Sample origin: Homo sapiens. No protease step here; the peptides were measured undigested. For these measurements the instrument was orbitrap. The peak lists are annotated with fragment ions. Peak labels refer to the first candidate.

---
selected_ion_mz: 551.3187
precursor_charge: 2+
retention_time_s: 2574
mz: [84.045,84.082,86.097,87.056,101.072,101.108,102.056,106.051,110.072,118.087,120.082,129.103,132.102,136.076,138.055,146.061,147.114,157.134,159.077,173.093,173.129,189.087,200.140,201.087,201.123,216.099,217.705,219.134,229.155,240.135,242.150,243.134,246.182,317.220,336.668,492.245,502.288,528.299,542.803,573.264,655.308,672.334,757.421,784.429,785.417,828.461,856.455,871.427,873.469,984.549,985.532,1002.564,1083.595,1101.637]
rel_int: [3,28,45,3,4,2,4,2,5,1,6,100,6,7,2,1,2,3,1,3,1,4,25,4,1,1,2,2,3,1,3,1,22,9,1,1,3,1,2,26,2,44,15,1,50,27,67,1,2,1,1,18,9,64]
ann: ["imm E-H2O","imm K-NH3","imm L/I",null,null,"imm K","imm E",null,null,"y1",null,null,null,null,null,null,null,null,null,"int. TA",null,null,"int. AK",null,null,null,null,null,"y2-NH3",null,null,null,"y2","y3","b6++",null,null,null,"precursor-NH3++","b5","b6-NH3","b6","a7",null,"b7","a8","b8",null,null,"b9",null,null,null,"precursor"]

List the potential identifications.
RETADVIAKV (near certain, 99%)

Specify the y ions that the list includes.
y1, y2 and y3.